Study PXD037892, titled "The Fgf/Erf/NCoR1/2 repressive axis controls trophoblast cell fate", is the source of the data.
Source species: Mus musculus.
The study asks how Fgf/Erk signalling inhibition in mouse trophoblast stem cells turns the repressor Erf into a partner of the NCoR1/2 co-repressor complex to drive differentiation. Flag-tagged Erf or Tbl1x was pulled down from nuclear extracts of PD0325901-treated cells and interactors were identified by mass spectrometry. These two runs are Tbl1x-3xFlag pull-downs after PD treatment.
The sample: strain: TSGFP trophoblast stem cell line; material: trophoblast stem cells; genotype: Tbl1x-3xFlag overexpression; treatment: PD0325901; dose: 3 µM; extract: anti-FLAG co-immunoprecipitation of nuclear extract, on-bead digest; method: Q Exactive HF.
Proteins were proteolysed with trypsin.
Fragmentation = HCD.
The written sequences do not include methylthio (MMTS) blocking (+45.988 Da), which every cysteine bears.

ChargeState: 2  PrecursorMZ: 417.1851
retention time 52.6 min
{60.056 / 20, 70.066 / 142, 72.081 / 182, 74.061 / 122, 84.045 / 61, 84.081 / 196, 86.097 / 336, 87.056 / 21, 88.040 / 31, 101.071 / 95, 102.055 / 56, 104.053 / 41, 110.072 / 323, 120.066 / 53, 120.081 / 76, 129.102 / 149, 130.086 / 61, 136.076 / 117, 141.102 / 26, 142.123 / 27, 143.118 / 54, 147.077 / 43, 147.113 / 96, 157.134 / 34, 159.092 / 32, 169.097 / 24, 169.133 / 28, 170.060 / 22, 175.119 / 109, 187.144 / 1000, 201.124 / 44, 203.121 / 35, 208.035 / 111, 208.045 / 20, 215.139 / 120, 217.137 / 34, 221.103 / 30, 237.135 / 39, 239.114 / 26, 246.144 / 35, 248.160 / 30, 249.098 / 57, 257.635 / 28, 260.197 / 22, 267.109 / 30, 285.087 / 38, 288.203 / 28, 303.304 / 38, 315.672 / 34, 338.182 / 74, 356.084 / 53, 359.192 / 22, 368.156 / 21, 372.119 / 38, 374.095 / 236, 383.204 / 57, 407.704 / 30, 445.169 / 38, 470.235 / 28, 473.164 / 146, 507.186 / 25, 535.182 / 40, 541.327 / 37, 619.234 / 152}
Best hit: TICSHVQ
Confidence: more likely than not
Measured neutral mass: 832.356 Da
Annotated peaks:
- y1 +Q, 147.08
- y2 +V, 246.14
- y3 +H, 383.20
- y4 +S, 470.24
- y5 +C, 619.23
- b2 +TI, 215.14
- a1, 74.06
- a2, 187.14
- internal HV, 237.14
- internal CSH-H2O, 356.08
- internal CSH, 374.10
- internal CSHV, 473.16
- imm(V), 72.08
- imm(Q-NH3), 84.05
- imm(L/I), 86.10
- imm(Q), 101.07
- imm(H), 110.07